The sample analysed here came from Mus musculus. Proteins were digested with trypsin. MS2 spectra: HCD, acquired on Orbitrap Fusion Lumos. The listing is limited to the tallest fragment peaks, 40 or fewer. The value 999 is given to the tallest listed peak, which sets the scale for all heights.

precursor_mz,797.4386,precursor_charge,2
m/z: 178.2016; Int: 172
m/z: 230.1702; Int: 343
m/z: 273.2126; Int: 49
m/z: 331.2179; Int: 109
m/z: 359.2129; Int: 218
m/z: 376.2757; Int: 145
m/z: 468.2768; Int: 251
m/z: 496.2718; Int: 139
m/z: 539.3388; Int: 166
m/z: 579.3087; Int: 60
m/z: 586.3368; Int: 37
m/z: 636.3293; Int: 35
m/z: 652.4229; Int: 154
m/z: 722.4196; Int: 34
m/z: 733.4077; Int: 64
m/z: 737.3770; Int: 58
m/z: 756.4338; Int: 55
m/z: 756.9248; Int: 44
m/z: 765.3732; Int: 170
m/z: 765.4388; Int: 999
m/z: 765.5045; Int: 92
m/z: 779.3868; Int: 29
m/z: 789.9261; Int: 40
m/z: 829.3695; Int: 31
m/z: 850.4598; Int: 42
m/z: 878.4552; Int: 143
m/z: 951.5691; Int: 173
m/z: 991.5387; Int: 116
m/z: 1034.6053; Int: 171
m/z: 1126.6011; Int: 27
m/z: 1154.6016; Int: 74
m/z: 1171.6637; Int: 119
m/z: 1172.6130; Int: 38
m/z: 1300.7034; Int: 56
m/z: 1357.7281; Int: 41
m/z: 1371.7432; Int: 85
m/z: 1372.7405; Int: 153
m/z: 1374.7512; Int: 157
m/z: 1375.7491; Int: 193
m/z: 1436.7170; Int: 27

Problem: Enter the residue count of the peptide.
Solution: A total of 9 residues.

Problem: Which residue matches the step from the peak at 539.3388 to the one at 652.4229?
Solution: Observed 113.0841, residue mass 113.0841, matched to leucine or isoleucine (L/I).

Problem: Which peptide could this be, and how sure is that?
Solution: (tmt)-EHM(ox)GEILYK(tmt)
Conf.: 0.99
Other candidates: n/a

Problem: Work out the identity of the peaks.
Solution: {"376.28": "y1", "539.34": "y2", "652.42": "y3", "765.50": "y4", "951.57": "y6", "359.21": "b1", "496.27": "b2", "829.37": "b5", "1034.61": "y7-CH4SO", "1171.66": "y8-CH4SO", "579.31": "b3-CH4SO", "636.33": "b4-CH4SO", "765.37": "b5-CH4SO", "878.46": "b6-CH4SO", "991.54": "b7-CH4SO", "1154.60": "b8-CH4SO", "331.22": "a1", "468.28": "a2", "765.44": "prec-CH4SO++", "230.17": "cleaved tag"}

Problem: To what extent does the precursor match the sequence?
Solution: Taking 797.4392 as the calculated m/z, the error equals -0.7 ppm.